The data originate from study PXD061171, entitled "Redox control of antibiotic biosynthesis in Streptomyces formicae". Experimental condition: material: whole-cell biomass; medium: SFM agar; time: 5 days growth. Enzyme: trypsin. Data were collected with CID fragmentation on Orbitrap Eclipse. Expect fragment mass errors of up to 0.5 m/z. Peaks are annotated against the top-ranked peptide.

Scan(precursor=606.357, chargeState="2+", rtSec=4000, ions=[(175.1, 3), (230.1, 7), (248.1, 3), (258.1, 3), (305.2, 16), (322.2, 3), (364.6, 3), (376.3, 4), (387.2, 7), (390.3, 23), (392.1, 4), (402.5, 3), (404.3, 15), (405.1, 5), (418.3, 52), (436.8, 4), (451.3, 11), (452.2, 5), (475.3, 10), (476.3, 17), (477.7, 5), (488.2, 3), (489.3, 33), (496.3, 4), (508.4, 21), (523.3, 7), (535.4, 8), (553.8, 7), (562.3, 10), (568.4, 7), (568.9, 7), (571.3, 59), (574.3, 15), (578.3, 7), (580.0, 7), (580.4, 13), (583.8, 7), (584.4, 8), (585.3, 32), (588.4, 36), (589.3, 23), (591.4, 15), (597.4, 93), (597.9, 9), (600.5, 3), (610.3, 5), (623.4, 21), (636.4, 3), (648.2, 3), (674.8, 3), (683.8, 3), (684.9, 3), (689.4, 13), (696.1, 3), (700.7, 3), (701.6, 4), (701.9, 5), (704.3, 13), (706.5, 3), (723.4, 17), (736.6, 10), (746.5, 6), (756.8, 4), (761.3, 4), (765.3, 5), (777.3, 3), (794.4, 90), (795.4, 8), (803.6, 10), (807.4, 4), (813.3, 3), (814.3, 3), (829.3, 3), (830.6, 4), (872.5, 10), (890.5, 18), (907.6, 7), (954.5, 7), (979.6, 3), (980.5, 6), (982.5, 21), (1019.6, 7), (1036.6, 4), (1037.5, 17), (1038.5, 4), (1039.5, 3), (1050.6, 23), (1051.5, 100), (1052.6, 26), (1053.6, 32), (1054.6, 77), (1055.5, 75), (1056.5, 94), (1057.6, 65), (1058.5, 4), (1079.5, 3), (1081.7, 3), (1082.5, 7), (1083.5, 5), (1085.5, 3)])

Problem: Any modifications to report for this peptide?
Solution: Yes. Present: a TMTpro tag on the N-terminus.

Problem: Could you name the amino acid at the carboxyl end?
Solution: R = arginine.

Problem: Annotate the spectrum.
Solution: 175.1 -> y(1)+ +R, 322.2 -> y(2)+ +F, 523.3 -> y(5)+ +GGS, 610.3 -> y(6)+ +S, 723.4 -> y(7)+ +L, 794.4 -> y(8)+ +A, 418.3 -> b(1)+ +[+304.2071]-I, 489.3 -> b(2)+ +A, 689.4 -> b(4)+ +LS, 746.5 -> b(5)+ +G, 803.6 -> b(6)+ +G, 890.5 -> b(7)+ +S, 1037.5 -> b(8)+ +F, 305.2 -> y(2)-NH3+, 777.3 -> y(8)-NH3+, 584.4 -> b(3)-H2O+, 872.5 -> b(7)-H2O+, 1019.6 -> b(8)-H2O+, 390.3 -> a(1)+, 574.3 -> a(3)+, 597.4 -> precursor-H2O++, 795.4 -> y(8)+ isotope, 1038.5 -> b(8)+ isotope

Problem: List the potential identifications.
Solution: [+304.2071]-IALSGGSFR, high

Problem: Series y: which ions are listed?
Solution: y1, y2, y5, y6, y7 and y8.